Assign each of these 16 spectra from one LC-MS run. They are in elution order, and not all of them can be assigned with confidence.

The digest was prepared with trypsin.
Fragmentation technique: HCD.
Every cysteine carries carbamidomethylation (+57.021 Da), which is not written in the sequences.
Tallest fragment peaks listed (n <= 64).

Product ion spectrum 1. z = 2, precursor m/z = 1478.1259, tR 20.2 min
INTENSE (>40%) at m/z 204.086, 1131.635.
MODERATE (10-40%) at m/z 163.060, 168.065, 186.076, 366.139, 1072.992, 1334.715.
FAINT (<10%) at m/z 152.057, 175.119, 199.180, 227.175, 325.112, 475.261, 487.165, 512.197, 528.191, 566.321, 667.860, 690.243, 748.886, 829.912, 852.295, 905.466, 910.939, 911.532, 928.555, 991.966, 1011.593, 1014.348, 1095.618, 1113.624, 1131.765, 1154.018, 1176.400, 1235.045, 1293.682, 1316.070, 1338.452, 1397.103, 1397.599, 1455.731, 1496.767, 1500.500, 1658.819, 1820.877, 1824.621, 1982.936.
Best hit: IILNQTAR, glycosylated (about 2027 Da of glycan, composition uncertain)
Confidence: probable
Neutral mass: 2954.237 Da
Assigned peaks: 168.07 oxonium HexNAc-2H2O; 175.12 y1; 186.08 oxonium HexNAc-H2O; 199.18 a2; 204.09 oxonium HexNAc; 227.18 b2; 366.14 oxonium HexHexNAc; 475.26 y4; 528.19 oxonium Hex2HexNAc; 566.32 Y1²⁺; 667.86 Y2²⁺; 748.89 Y3²⁺; 829.91 Y4²⁺; 910.94 Y5²⁺; 928.56 Y0; 1131.64 Y1; 1334.72 Y2; 1496.77 Y3; 1658.82 Y4; 1820.88 Y5

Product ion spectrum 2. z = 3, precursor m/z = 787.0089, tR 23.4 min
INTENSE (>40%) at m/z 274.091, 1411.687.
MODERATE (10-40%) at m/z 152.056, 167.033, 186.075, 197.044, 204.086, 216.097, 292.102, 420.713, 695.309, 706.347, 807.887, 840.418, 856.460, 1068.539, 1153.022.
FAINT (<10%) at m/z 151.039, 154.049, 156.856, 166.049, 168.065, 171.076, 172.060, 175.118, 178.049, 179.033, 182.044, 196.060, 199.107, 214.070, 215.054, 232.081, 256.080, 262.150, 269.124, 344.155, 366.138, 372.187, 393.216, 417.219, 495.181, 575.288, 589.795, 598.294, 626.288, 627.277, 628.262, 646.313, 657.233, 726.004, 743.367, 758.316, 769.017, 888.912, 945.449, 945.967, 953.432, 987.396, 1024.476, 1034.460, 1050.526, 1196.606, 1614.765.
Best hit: SQQPDAPLGTGANR with O-linked sugar of composition HexNAc1Hex1NeuAc2 (+947.323 Da) (unlocalised)
Confidence: probable
Neutral mass: 2358.005 Da
Assigned peaks: 168.07 oxonium HexNAc-2H2O; 175.12 y1; 186.08 oxonium HexNAc-H2O; 204.09 oxonium HexNAc; 216.10 b2; 274.09 oxonium NeuAc-H2O; 292.10 oxonium NeuAc; 344.16 b3; 366.14 oxonium HexHexNAc; 393.22 y8²⁺; 417.22 y4; 575.29 y6; 589.80 y12-H2O²⁺; 627.28 b6; 657.23 oxonium HexHexNAcNeuAc; 706.35 Y0²⁺; 807.89 Y1²⁺; 856.46 y9; 1050.53 y11-H2O; 1068.54 y11; 1196.61 y12; 1411.69 Y0; 1614.77 Y1

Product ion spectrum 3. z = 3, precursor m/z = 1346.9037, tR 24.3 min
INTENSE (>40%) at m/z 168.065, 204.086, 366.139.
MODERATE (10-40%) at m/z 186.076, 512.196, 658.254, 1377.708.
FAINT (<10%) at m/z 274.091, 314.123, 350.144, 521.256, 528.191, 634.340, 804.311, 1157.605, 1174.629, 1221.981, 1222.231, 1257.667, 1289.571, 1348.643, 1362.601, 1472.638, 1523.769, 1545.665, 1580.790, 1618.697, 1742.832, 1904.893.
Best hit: IVDVNLTSEGK, glycosylated (about 2864 Da of glycan, composition uncertain)
Confidence: probable
Neutral mass: 4037.689 Da
Assigned peaks: 168.07 oxonium HexNAc-2H2O; 186.08 oxonium HexNAc-H2O; 204.09 oxonium HexNAc; 366.14 oxonium HexHexNAc; 512.20 oxonium HexHexNAcFuc; 521.26 y5; 528.19 oxonium Hex2HexNAc; 634.34 y6; 1174.63 Y0; 1377.71 Y1; 1523.77 Y1+Fuc; 1580.79 Y2; 1742.83 Y3; 1904.89 Y4

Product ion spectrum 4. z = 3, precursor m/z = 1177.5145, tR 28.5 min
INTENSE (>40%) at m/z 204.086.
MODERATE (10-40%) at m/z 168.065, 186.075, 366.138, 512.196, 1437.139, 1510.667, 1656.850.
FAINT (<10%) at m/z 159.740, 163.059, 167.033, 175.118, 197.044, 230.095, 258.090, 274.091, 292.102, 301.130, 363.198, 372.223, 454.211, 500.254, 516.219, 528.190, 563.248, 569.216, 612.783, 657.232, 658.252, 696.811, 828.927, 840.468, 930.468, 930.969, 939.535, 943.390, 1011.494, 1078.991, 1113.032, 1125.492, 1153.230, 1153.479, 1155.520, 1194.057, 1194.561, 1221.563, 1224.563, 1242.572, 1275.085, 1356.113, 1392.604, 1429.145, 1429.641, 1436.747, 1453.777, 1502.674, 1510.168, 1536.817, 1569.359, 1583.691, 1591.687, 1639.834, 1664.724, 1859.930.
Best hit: GNETIVNLIHSTR plus an N-glycan near 2077 Da; its composition is open
Confidence: probable
Neutral mass: 3529.522 Da
Assigned peaks: 168.07 oxonium HexNAc-2H2O; 175.12 y1; 186.08 oxonium HexNAc-H2O; 204.09 oxonium HexNAc; 363.20 y3; 366.14 oxonium HexHexNAc; 500.25 y4; 512.20 oxonium HexHexNAcFuc; 528.19 oxonium Hex2HexNAc; 828.93 Y1²⁺; 840.47 y7; 930.47 Y2²⁺; 930.97 Y2²⁺ isotope; 939.54 y8; 1011.49 Y3²⁺; 1453.78 Y0; 1656.85 Y1; 1859.93 Y2

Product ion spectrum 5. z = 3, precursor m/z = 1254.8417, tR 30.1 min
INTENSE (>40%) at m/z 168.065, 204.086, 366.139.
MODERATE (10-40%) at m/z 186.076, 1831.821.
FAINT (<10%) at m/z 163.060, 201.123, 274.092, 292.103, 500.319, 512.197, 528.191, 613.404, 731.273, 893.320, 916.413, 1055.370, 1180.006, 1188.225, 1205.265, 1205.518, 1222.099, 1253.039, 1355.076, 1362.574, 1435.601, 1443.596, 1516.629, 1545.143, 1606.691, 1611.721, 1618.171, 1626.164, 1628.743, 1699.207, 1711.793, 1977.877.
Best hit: no reliable match
Neutral mass: 3761.503 Da

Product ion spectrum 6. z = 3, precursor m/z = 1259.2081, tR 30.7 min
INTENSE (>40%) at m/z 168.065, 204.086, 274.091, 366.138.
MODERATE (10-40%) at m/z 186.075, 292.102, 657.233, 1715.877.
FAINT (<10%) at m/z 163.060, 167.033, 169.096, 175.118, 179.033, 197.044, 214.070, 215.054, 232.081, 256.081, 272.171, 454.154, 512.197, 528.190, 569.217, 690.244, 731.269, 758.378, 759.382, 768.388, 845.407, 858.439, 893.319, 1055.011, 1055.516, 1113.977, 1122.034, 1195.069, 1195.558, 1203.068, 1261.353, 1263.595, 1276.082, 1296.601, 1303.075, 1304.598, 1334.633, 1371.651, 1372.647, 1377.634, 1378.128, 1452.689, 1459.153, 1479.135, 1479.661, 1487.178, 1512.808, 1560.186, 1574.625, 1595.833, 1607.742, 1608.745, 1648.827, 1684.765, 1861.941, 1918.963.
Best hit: unknown
Neutral mass: 3774.602 Da

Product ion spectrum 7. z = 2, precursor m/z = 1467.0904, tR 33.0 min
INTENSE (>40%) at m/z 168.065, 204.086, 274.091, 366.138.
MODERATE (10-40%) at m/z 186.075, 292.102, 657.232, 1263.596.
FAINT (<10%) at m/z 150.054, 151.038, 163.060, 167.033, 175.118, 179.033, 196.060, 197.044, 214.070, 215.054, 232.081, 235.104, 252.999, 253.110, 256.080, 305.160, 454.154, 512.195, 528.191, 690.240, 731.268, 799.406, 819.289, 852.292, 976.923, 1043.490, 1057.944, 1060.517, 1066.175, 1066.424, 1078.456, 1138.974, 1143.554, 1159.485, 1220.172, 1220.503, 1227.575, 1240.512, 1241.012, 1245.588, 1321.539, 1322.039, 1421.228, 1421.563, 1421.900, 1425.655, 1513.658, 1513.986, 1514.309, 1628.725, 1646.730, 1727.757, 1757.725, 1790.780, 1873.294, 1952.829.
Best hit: FNGSVSFFR plus an N-glycan near 1873 Da; its composition is open
Confidence: probable
Neutral mass: 2932.166 Da
Assigned peaks: 168.07 oxonium HexNAc-2H2O; 175.12 y1; 186.08 oxonium HexNAc-H2O; 204.09 oxonium HexNAc; 274.09 oxonium NeuAc-H2O; 292.10 oxonium NeuAc; 305.16 y2-NH3; 366.14 oxonium HexHexNAc; 528.19 oxonium Hex2HexNAc; 657.23 oxonium HexHexNAcNeuAc; 799.41 y7; 976.92 Y5²⁺; 1060.52 Y0; 1263.60 Y1; 1628.73 Y3; 1790.78 Y4; 1952.83 Y5

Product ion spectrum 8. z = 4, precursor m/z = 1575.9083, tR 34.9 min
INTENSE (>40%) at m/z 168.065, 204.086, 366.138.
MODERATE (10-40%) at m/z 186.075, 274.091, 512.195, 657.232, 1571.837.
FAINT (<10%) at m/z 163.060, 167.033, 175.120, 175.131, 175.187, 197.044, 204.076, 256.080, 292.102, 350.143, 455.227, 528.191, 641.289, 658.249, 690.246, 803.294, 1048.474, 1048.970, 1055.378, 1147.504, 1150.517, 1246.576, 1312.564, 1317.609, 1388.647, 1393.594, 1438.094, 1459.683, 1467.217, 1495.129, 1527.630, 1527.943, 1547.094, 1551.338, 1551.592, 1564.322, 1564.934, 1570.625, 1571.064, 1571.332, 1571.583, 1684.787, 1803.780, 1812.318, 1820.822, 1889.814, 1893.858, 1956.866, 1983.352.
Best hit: EPFVLSCQADVAAAPQPGPQNSSCATLSEYSR carrying about 2862 Da of N-glycan of unsettled composition, taking the precursor as the M+1 isotope peak
Confidence: probable
Neutral mass: 6299.604 Da
Assigned peaks: 168.07 oxonium HexNAc-2H2O; 175.12 y1; 186.08 oxonium HexNAc-H2O; 204.09 oxonium HexNAc; 274.09 oxonium NeuAc-H2O; 292.10 oxonium NeuAc; 366.14 oxonium HexHexNAc; 455.23 b4-H2O; 512.20 oxonium HexHexNAcFuc; 528.19 oxonium Hex2HexNAc; 641.29 y5; 657.23 oxonium HexHexNAcNeuAc; 1147.50 b10; 1246.58 b11; 1317.61 b12; 1388.65 b13; 1459.68 b14; 1684.79 b16; 1820.82 Y1²⁺; 1893.86 Y1+Fuc²⁺

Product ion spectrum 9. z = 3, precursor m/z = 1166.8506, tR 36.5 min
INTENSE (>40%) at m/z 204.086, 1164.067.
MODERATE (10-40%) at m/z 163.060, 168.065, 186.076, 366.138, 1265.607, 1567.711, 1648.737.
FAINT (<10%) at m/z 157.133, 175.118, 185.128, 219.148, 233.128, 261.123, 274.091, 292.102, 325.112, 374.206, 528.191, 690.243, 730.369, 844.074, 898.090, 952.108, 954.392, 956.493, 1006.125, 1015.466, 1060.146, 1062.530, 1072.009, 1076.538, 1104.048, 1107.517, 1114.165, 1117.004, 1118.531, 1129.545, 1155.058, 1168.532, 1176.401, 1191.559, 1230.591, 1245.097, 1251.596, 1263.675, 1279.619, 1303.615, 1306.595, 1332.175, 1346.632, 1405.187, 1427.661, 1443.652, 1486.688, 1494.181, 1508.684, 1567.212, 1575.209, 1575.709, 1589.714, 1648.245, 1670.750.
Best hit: none found
Neutral mass: 3497.530 Da

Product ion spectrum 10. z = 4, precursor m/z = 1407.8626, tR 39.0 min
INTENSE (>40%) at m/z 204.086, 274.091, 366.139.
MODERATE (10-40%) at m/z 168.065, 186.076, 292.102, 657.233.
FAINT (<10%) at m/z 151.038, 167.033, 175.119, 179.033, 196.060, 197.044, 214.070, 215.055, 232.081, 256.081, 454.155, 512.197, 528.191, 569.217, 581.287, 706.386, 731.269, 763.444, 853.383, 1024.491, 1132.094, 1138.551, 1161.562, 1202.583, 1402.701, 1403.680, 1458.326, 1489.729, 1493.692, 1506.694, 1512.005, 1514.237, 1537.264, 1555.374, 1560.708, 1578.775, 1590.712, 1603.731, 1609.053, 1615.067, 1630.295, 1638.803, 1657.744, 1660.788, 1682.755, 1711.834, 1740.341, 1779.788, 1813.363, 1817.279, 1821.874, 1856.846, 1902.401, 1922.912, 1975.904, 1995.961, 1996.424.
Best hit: no reliable match
Neutral mass: 5627.421 Da

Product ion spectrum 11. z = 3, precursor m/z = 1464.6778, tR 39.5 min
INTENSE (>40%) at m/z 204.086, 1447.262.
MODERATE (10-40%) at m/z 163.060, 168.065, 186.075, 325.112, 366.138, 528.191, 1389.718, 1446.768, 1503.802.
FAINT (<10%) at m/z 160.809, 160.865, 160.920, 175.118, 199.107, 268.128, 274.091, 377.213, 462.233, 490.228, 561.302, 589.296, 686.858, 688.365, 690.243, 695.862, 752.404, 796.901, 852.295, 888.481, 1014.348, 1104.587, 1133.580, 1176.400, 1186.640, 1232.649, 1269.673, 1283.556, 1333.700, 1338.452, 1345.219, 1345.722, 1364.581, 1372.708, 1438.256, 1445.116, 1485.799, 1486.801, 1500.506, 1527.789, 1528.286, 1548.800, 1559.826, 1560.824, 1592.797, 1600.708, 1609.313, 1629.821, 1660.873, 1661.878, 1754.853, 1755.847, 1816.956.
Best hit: VPTSGFVSLTSGVTGIPTSPVTNLTTR with an N-glycan of about 1703 Da, composition not settled
Confidence: probable
Neutral mass: 4391.012 Da
Assigned peaks: 168.07 oxonium HexNAc-2H2O; 175.12 y1; 186.08 oxonium HexNAc-H2O; 199.11 PT internal; 204.09 oxonium HexNAc; 366.14 oxonium HexHexNAc; 377.21 y3; 490.23 PTSGF internal; 528.19 oxonium Hex2HexNAc; 561.30 a6; 589.30 b6; 688.37 b7; 888.48 b9; 1133.58 b12; 1186.64 y11; 1232.65 b13; 1333.70 b14; 1345.22 Y0²⁺; 1345.72 Y0²⁺ isotope; 1372.71 b15-H2O; 1446.77 Y1²⁺; 1447.26 Y1²⁺ isotope; 1485.80 b16-H2O; 1486.80 b16-H2O isotope; 1503.80 b16

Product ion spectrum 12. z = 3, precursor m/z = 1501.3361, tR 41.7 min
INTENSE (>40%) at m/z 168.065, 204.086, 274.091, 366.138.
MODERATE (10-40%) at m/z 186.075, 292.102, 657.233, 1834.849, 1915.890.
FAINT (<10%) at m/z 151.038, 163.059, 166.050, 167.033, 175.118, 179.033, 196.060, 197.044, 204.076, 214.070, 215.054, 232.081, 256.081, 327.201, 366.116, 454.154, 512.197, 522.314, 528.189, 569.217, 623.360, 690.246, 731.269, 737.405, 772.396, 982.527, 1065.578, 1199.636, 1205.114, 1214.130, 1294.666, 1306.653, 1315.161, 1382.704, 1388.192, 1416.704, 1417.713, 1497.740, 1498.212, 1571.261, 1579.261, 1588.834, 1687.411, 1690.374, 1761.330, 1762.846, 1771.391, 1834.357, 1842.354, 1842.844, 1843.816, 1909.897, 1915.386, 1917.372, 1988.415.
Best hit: unassigned
Neutral mass: 4500.986 Da

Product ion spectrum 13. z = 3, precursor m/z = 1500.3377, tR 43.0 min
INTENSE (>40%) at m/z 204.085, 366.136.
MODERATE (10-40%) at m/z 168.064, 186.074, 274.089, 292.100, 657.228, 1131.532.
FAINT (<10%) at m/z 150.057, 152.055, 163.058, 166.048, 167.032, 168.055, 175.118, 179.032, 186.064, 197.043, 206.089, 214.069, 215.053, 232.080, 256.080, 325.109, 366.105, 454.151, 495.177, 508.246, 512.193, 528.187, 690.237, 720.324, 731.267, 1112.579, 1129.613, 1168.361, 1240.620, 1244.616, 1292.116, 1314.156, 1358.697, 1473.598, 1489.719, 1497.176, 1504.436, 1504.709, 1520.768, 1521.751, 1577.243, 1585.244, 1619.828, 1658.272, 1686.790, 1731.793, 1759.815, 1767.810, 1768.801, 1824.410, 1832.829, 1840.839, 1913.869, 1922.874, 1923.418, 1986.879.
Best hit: LLNTTDVYLLPSLNPDGFER plus an N-glycan near 2222 Da; its composition is open
Confidence: probable
Neutral mass: 4497.991 Da
Assigned peaks: 168.06 oxonium HexNAc-2H2O; 175.12 y1; 186.07 oxonium HexNAc-H2O; 204.09 oxonium HexNAc; 274.09 oxonium NeuAc-H2O; 292.10 oxonium NeuAc; 366.14 oxonium HexHexNAc; 508.25 y4; 512.19 oxonium HexHexNAcFuc; 528.19 oxonium Hex2HexNAc; 657.23 oxonium HexHexNAcNeuAc; 720.32 y6; 1129.61 b10-NH3; 1131.53 y10; 1240.62 Y1²⁺; 1244.62 y11; 1520.77 y13; 1585.24 Y5²⁺; 1619.83 y14

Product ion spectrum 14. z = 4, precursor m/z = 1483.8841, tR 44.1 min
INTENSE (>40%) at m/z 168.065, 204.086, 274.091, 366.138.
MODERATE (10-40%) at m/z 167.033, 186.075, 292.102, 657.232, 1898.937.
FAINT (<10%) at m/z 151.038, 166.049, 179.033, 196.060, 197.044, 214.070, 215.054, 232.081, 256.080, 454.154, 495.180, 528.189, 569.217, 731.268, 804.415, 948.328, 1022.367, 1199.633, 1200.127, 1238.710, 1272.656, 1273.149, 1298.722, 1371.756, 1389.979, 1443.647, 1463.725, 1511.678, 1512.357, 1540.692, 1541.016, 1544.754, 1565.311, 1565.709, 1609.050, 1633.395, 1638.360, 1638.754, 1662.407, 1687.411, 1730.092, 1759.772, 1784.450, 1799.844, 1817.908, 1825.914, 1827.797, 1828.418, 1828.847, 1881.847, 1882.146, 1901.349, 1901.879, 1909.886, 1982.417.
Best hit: none found
Neutral mass: 5931.507 Da

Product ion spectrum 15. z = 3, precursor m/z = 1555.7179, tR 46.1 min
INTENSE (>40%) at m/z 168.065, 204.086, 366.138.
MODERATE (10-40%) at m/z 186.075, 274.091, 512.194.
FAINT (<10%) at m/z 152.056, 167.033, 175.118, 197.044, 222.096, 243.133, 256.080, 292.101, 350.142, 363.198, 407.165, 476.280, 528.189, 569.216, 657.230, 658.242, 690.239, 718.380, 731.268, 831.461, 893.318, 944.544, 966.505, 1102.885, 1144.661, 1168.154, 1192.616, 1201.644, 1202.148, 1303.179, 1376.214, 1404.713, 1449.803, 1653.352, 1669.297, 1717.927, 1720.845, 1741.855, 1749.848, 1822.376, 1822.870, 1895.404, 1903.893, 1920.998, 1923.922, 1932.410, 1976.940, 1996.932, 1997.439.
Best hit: LSLLEEPGN[Glycan:HexNAc5Hex5Fuc1NeuAc1]GTFTVILNQLTSR
Confidence: probable
Elemental formula: C193H318N34O97
Neutral mass: 4664.132 Da
Assigned peaks: 168.07 oxonium HexNAc-2H2O; 175.12 y1; 186.08 oxonium HexNAc-H2O; 204.09 oxonium HexNAc; 243.13 LE internal; 274.09 oxonium NeuAc-H2O; 292.10 oxonium NeuAc; 363.20 y3; 366.14 oxonium HexHexNAc; 476.28 y4; 512.19 oxonium HexHexNAcFuc; 528.19 oxonium Hex2HexNAc; 657.23 oxonium HexHexNAcNeuAc; 718.38 y6; 831.46 y7; 944.54 y8; 1144.66 y10; 1201.64 Y0²⁺; 1202.15 Y0²⁺ isotope; 1303.18 Y1²⁺; 1376.21 Y1+Fuc²⁺; 1404.71 Y2²⁺; 1449.80 y13; 1717.93 y16

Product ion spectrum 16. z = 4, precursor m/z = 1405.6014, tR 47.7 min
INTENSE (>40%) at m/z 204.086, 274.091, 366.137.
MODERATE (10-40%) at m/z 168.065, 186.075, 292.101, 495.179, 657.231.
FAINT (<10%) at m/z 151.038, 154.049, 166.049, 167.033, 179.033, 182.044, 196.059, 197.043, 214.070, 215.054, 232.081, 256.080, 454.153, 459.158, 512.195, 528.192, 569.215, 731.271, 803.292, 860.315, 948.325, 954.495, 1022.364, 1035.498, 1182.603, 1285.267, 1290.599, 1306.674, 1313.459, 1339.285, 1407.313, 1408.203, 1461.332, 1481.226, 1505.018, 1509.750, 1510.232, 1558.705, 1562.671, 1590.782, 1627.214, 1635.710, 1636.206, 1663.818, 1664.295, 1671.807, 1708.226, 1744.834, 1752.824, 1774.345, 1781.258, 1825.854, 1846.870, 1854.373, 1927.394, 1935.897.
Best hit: no confident match
Neutral mass: 5618.376 Da